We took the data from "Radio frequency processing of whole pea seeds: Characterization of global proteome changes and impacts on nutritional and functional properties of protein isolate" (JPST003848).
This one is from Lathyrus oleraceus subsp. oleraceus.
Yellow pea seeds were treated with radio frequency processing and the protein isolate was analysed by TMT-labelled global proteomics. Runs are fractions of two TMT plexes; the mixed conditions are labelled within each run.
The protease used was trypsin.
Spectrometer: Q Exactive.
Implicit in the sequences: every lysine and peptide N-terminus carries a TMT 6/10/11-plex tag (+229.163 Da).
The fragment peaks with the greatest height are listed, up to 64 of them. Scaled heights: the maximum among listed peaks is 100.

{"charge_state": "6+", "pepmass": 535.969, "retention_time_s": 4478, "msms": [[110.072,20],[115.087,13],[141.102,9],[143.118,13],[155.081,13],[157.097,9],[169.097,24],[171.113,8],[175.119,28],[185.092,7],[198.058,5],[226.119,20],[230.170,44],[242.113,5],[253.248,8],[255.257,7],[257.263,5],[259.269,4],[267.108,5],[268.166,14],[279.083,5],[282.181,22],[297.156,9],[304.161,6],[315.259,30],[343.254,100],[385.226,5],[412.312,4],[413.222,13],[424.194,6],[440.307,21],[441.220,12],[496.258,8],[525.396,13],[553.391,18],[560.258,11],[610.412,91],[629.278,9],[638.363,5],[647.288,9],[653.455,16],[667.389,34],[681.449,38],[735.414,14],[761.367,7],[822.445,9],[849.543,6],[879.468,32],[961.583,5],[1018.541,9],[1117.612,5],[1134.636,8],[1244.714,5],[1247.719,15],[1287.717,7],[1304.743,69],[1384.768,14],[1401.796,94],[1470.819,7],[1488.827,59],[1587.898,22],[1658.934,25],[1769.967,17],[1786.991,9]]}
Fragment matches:
- 110.072: Imm-H
- 141.102: internal AP-CO
- 143.118: internal LG-CO
- 155.081: internal PG
- 157.097: internal SP-CO
- 169.097: internal AP
- 171.113: internal LG
- 175.119: y1
- 185.092: internal SP
- 226.119: internal PQ
- 230.170: tag ion
- 242.113: internal SPG
- 267.108: internal HE
- 268.166: internal PLG
- 279.083: internal M[Oxidation]M
- 282.181: internal PAL
- 297.156: internal PQA
- 304.161: y2
- 315.259: a1
- 343.254: b1
- 412.312: a2
- 424.194: y3-NH3
- 440.307: b2
- 441.220: y3
- 525.396: a3
- 553.391: b3
- 560.258: internal PALM[Oxidation]M
- 610.412: b4
- 647.288: internal PALM[Oxidation]MS
- 653.455: a5
- 667.389: y5
- 681.449: b5
- 849.543: b7
- 879.468: y7
- 1018.541: y8-NH3
- 1117.612: y9-NH3
- 1134.636: y9
- 1247.719: y10
- 1287.717: y11-NH3
- 1304.743: y11
- 1384.768: y12-NH3
- 1401.796: y12
- 1470.819: y13-H2O
- 1488.827: y13
- 1587.898: y14
- 1658.934: y15
- 1769.967: y16-NH3
- 1786.991: y16
Best match: LPLGAPALM[Oxidation]MSPQAVSPGLVRPDLLHER
ID confidence: 55%
Runners-up: LPLGAPALMM[Oxidation]SPQAVSPGLVRPDLLHER 45%
The fragments leave the site open.
Source protein: Oil body-associated protein 2A (KIW84_015179, A0A9D5BQ22)
Position in protein: 165-192
Protein's organism: Pisum sativum
Observed mass: 3209.770 Da